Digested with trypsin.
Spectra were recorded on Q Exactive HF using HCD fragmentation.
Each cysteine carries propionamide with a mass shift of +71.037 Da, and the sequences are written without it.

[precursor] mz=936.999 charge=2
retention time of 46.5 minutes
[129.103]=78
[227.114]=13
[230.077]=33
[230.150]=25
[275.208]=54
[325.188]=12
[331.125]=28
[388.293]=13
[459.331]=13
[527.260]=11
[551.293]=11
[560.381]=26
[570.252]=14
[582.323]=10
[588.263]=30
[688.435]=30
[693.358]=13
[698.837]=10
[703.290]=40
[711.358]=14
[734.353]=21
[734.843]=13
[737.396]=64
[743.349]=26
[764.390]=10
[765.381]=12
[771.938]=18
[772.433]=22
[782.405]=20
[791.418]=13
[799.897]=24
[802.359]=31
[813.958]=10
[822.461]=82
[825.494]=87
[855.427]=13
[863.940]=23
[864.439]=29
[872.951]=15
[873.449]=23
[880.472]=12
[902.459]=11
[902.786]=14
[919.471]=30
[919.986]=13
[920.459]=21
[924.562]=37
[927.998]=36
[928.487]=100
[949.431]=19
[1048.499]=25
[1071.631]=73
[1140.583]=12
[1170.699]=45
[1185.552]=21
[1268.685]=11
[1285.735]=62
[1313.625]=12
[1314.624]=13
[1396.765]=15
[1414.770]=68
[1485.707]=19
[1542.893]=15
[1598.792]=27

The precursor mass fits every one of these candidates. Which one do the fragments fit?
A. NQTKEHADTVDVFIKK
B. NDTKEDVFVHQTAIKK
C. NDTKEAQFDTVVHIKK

Answer: B
Matching b and y ions: 7 for A, 27 for B and 15 for C.

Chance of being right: 0.99
Matched peaks: 928.487 (p-17^2+), 825.494 (y7), 822.461 (y14^2+), 129.103 (y1-18), 1071.631 (y9), 1414.770 (y12), 1285.735 (y11), 275.208 (y2), 1170.699 (y10), 703.290 (b6), 924.562 (y8), 927.998 (p-18^2+), 230.077 (b2), 802.359 (b7), 688.435 (y6), 588.263 (b5), 864.439 (b15^2+ 13C), 331.125 (b3), 1598.792 (b14), 743.349 (b13^2+), 560.381 (y5), 1048.499 (b9), 230.150 (internal-TK), 799.897 (b14^2+), 863.940 (b15^2+), 772.433 (y13^2+ 13C), 1185.552 (b10), 734.353 (b13-18^2+), 949.431 (b8), 1485.707 (b13), 771.938 (y13^2+), 1396.765 (y12-18), 570.252 (b5-18), 734.843 (b13-17^2+), 388.293 (y3), 459.331 (y4), 1314.624 (b11 13C), 855.427 (b15-17^2+), 1313.625 (b11), 698.837 (b12-18^2+)